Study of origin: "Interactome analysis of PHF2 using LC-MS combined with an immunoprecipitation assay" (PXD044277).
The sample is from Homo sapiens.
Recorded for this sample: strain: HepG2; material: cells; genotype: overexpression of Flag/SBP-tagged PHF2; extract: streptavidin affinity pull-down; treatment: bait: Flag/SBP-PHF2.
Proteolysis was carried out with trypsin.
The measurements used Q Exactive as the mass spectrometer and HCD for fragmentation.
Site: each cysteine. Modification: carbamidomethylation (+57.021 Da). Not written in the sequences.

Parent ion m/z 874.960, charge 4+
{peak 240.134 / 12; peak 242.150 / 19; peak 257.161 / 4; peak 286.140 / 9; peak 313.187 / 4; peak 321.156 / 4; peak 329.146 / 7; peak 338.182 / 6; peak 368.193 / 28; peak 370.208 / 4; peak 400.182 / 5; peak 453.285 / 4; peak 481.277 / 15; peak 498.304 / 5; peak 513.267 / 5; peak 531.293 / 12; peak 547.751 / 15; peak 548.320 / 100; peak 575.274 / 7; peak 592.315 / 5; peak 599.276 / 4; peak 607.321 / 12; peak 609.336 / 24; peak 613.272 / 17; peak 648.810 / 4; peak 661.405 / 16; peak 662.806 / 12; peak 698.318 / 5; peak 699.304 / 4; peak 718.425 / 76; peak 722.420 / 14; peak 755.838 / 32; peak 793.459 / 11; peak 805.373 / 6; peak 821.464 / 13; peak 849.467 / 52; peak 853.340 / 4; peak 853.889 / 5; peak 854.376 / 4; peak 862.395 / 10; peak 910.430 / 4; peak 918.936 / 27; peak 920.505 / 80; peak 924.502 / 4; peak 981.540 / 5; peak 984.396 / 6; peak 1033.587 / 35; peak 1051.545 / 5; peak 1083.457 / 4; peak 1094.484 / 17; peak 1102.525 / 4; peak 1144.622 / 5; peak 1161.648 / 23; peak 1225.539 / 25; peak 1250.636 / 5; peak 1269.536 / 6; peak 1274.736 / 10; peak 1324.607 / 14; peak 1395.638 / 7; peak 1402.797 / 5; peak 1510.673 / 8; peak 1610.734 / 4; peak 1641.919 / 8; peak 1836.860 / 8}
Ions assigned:
* 338.182 = y2
* 548.320 = y4
* 661.405 = y5
* 718.425 = y6
* 849.467 = y7
* 920.505 = y8
* 1033.587 = y9
* 1161.648 = y10
* 1274.736 = y11
* 1402.797 = y12
* 242.150 = b2
* 607.321 = b5
* 547.751 = b9²⁺
* 1225.539 = b10
* 613.272 = b10²⁺
* 1324.607 = b11
* 662.806 = b11²⁺
* 1395.638 = b12
* 698.318 = b12²⁺
* 1510.673 = b13
* 755.838 = b13²⁺
* 805.373 = b14²⁺
* 862.395 = b15²⁺
* 1836.860 = b16
* 918.936 = b16²⁺
* 321.156 = y2-NH3
* 531.293 = y4-NH3
* 1144.622 = y10-NH3
* 853.889 = b15-NH3²⁺
* 910.430 = b16-NH3²⁺
* 286.140 = int VAD
* 313.187 = int AQL
* 329.146 = int DVN
* 370.208 = int QLQ
* 400.182 = int ADVN
ID: LQVEHPCTEMVADVNLP[Oxidation]AAQLQIAMGIPLYR with an M+3 precursor (probable, 90%)
Mods: oxidation on P17; Molecular formula: C153H249N41O46S3; Calculated mass: 3492.7568 Da; Intensity explained: 74%; Organism: Homo sapiens; Neutral mass: 3495.811 Da (M+3 peak)